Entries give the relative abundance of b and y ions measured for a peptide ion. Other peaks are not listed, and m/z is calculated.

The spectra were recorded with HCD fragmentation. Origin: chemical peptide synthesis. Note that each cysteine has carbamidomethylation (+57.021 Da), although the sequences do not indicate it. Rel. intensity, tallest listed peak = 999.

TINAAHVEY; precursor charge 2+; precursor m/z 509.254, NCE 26
182.081[120] "y1" / 215.139[430] "b2" / 311.124[10] "y2" / 329.182[60] "b3" / 400.219[20] "b4" / 402.188[20] "y7²⁺" / 418.717[40] "b8²⁺" / 458.730[40] "y8²⁺" / 547.251[70] "y4" / 608.315[20] "b6" /
618.288[80] "y5" / 689.325[100] "y6" / 707.383[30] "b7" / 803.368[999] "y7" / 836.426[90] "b8" / 916.452[20] "y8"

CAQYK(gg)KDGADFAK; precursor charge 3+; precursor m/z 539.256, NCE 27
147.113[280] "y1" / 218.150[120] "y2" / 232.075[539] "b2" / 360.134[360] "b3" / 365.218[320] "y3" / 426.217[220] "y8²⁺" / 447.219[20] "b6²⁺" / 480.245[80] "y4" / 504.732[80] "b7²⁺" / 523.197[80] "b4" /
533.243[859] "b8²⁺" / 547.285[410] "y9²⁺" / 551.282[60] "y5" / 608.304[350] "y6" / 626.275[200] "b10²⁺" / 628.817[969] "y10²⁺" / 692.846[999] "y11²⁺" / 699.809[80] "b11²⁺" / 723.331[490] "y7" / 728.365[529] "y12²⁺" /
735.328[70] "b12²⁺" / 765.335[130] "b5" / 851.426[180] "y8"

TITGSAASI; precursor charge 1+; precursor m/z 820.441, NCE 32
132.102[70] "y1" / 215.139[999] "b2" / 219.134[410] "y2" / 290.171[120] "y3" / 316.187[350] "b3" / 361.208[70] "y4" / 373.208[140] "b4" / 448.240[80] "y5" / 460.240[220] "b5" / 505.262[50] "y6" /
531.277[280] "b6" / 602.314[190] "b7" / 606.309[220] "y7" / 689.346[90] "b8"

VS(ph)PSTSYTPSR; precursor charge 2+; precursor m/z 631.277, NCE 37
175.119[180] "y1" / 262.151[30] "y2" / 267.074[70] "b2" / 359.204[400] "y3" / 460.251[290] "y4" / 498.243[50] "y9²⁺" / 623.315[460] "y5" / 710.347[829] "y6" / 811.394[679] "y7" / 898.427[999] "y8" /
995.479[310] "y9"

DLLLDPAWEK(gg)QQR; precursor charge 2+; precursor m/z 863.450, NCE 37
175.119[50] "y1" / 229.118[500] "b2" / 303.178[20] "y2" / 342.202[290] "b3" / 431.236[40] "y3" / 578.797[80] "y8²⁺" / 673.374[120] "y4" / 802.417[150] "y5" / 988.496[180] "y6" / 1059.533[130] "y7" /
1156.586[999] "y8" / 1271.613[200] "y9" / 1384.697[80] "y10"

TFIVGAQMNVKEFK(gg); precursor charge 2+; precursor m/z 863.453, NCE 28
249.123[819] "b2" / 261.156[400] "y1" / 362.207[719] "b3" / 408.224[180] "y2" / 461.276[120] "b4" / 518.297[80] "b5" / 589.334[80] "b6" / 665.362[310] "y4" / 682.853[310] "y11²⁺" / 739.395[200] "y12²⁺" /
764.430[90] "y5" / 878.473[250] "y6" / 1009.514[340] "y7" / 1061.545[90] "b10" / 1137.572[270] "y8" / 1208.609[290] "y9" / 1265.631[999] "y10" / 1318.682[130] "b12" / 1364.699[480] "y11" / 1465.751[120] "b13"

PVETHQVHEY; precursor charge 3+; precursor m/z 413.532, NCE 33
182.081[999] "y1" / 197.128[487] "b2" / 282.642[77] "b5²⁺" / 311.124[102] "y2" / 326.171[243] "b3" / 346.672[397] "b6²⁺" / 396.206[90] "b7²⁺" / 406.688[500] "y6²⁺" / 427.219[205] "b4" / 448.183[781] "y3" /
457.212[256] "y7²⁺" / 464.735[115] "b8²⁺" / 521.733[128] "y8²⁺" / 547.251[218] "y4" / 564.278[256] "b5" / 571.267[205] "y9²⁺" / 675.310[320] "y5" / 692.336[474] "b6" / 791.405[410] "b7" / 812.369[179] "y6" /
913.416[205] "y7"

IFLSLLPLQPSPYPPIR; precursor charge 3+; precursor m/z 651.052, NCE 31
175.119[50] "y1" / 241.658[60] "y4²⁺" / 261.160[240] "b2" / 371.716[190] "y6²⁺" / 374.244[50] "b3" / 385.256[20] "y3" / 461.276[100] "b4" / 463.758[50] "y8²⁺" / 482.309[290] "y4" / 574.360[170] "b5" /
632.856[50] "y11²⁺" / 645.372[40] "y5" / 687.444[130] "b6" / 742.425[579] "y6" / 784.497[40] "b7" / 829.457[120] "y7" / 926.509[999] "y8" / 1054.568[50] "y9" / 1167.652[20] "y10" / 1264.705[80] "y11"

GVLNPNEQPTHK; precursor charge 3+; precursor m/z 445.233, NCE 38
147.113[190] "y1" / 157.097[330] "b2" / 241.640[20] "y4²⁺" / 270.181[70] "b3" / 284.172[480] "y2" / 384.224[20] "b4" / 385.219[160] "y3" / 427.212[20] "y7²⁺" / 475.738[240] "y8²⁺" / 482.272[999] "y4" /
595.320[10] "b6" / 610.331[50] "y5" / 739.373[190] "y6" / 853.416[320] "y7" / 950.469[250] "y8"

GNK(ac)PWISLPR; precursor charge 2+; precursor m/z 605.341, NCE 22
172.072[20] "b2" / 272.172[140] "y2" / 342.177[679] "b3" / 385.256[50] "y3" / 434.756[60] "y7²⁺" / 439.230[10] "b4" / 472.288[200] "y4" / 519.808[300] "y8²⁺" / 576.830[20] "y9²⁺" / 585.372[50] "y5" /
625.309[20] "b5" / 738.393[90] "b6" / 771.451[40] "y6" / 825.425[30] "b7" / 868.504[999] "y7" / 938.509[60] "b8" / 1038.609[20] "y8"

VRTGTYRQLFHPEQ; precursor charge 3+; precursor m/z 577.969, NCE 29
147.076[50] "y1" / 276.119[10] "y2" / 373.172[260] "y3" / 417.733[20] "b7²⁺" / 538.304[20] "b9²⁺" / 611.838[150] "b10²⁺" / 680.368[999] "b11²⁺" / 793.415[30] "b13²⁺"

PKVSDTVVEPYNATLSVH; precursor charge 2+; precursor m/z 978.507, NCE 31
156.077[999] "y1" / 226.155[529] "b2" / 255.145[150] "y2" / 325.223[430] "b3" / 342.177[220] "y3" / 412.255[80] "b4" / 455.261[120] "y4" / 527.282[190] "b5" / 556.309[140] "y5" / 627.346[70] "y6" /
628.330[190] "b6" / 700.856[70] "b13²⁺" / 727.398[320] "b7" / 741.389[90] "y7" / 826.467[330] "b8" / 900.973[40] "b17²⁺" / 929.981[40] "y17²⁺" / 955.509[529] "b9" / 1001.505[549] "y9" / 1130.548[250] "y10" /
1229.616[290] "y11" / 1328.684[70] "y12" / 1329.668[90] "b12" / 1400.706[50] "b13" / 1429.732[90] "y13" / 1631.791[110] "y15" / 1730.859[50] "y16"

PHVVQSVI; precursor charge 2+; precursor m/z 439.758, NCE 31
132.102[898] "y1" / 217.132[30] "b4²⁺" / 231.170[111] "y2" / 235.119[999] "b2" / 281.161[242] "b5²⁺" / 324.677[101] "b6²⁺" / 334.187[515] "b3" / 433.256[504] "b4" / 561.314[373] "b5" / 648.346[797] "b6" /
747.415[111] "b7"

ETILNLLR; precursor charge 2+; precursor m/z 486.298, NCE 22
175.119[140] "y1" / 231.098[170] "b2" / 288.203[270] "y2" / 314.711[100] "y5²⁺" / 344.182[90] "b3" / 371.253[190] "y6²⁺" / 401.287[340] "y3" / 421.777[30] "y7²⁺" / 457.266[20] "b4" / 515.330[999] "y4" /
628.414[829] "y5" / 741.498[350] "y6" / 842.546[20] "y7"